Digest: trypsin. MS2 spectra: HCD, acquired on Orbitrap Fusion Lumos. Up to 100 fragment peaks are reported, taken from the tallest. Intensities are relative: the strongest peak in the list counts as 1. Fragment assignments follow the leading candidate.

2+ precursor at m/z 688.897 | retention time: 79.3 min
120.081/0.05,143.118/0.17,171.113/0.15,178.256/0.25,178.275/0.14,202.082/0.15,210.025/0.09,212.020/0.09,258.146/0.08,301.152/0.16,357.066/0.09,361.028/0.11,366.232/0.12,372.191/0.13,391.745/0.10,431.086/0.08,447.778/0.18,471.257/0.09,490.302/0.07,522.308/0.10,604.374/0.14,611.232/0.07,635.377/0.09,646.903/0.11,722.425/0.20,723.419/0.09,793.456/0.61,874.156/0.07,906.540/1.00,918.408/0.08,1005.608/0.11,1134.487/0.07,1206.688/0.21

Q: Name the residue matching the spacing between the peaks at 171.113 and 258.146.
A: A difference of 87.033 is observed; it matches serine (S), residue mass 87.032.

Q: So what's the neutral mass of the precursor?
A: By the relation M = (m/z − 1.00728) × 2, M is 1375.779 Da.

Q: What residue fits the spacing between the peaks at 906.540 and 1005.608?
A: The match is valine (V): gap 99.068, residue mass 99.068.

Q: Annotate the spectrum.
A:
| m/z | ion |
|---|---|
| 522.308 | y4 |
| 722.425 | y6 +SL |
| 793.456 | y7 +A |
| 906.540 | y8 +I |
| 1005.608 | y9 +V |
| 1206.688 | y11 +SN |
| 171.113 | b2 +AV |
| 258.146 | b3 +S |
| 372.191 | b4 +N |
| 471.257 | b5 +V |
| 143.118 | a2 |
| 202.082 | int SN |
| 301.152 | int VSN |

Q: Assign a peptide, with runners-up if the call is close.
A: AVSNVIASLIYAR
Match probability: 0.99

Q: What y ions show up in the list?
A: y4, y6, y7, y8, y9 and y11.

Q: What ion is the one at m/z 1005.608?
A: The m/z 1005.608 peak is y9, meaning the last 9 residues (VIASLIYAR), charge 1+.

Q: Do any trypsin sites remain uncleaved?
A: There are none.